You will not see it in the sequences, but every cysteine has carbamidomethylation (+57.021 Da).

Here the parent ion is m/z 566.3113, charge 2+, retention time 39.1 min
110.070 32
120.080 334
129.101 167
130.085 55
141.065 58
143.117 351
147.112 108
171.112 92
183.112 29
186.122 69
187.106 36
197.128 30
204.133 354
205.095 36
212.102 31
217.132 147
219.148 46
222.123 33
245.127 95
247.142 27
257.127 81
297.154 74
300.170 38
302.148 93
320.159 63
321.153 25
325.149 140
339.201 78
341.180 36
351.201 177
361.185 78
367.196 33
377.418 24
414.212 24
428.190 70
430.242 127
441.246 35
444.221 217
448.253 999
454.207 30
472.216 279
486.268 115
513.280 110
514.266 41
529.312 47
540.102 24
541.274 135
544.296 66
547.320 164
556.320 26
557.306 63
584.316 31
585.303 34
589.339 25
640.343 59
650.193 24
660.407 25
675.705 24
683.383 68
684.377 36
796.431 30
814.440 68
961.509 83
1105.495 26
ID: AVFGN[Ammonia-loss]LVPFGK - moderate, 75%
Precursor neutral mass: 1130.608 Da
Fragment matches:
110.070 32 ?
120.080 334 immonium F
129.101 167 y1-H2O
130.085 55 y1-NH3
141.065 58 ?
143.117 351 a2
147.112 108 y1
171.112 92 b2
183.112 29 ?
186.122 69 y2-H2O
187.106 36 y2-NH3
197.128 30 internal VP
204.133 354 y2
205.095 36 internal FG
212.102 31 ?
217.132 147 internal PF-CO
219.148 46 internal VF-CO
222.123 33 ?
245.127 95 internal PF
247.142 27 internal VF
257.127 81 ?
297.154 74 ?
300.170 38 b3-H2O
302.148 93 internal PFG
320.159 63 ?
321.153 25 ?
325.149 140 ?
339.201 78 ?
341.180 36 ?
351.201 177 y3
361.185 78 ?
367.196 33 internal GN[Ammonia-loss]LV
377.418 24 ?
414.212 24 ?
428.190 70 ?
430.242 127 y4-H2O
441.246 35 ?
444.221 217 a5
448.253 999 y4
454.207 30 b5-H2O
472.216 279 b5
486.268 115 ?
513.280 110 ?
514.266 41 ?
529.312 47 ?
540.102 24 ?
541.274 135 ?
544.296 66 ?
547.320 164 y5
556.320 26 ?
557.306 63 p-H2O(2+)
584.316 31 ?
585.303 34 b6
589.339 25 ?
640.343 59 ?
650.193 24 ?
660.407 25 y6
675.705 24 ?
683.383 68 ?
684.377 36 ?
796.431 30 ?
814.440 68 y8
961.509 83 y9
1105.495 26 ?

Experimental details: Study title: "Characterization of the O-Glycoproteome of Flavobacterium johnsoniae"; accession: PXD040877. The sample was taken from Flavobacterium johnsoniae UW101. The proteins had been digested by trypsin. The peptides were measured on Orbitrap Fusion Lumos.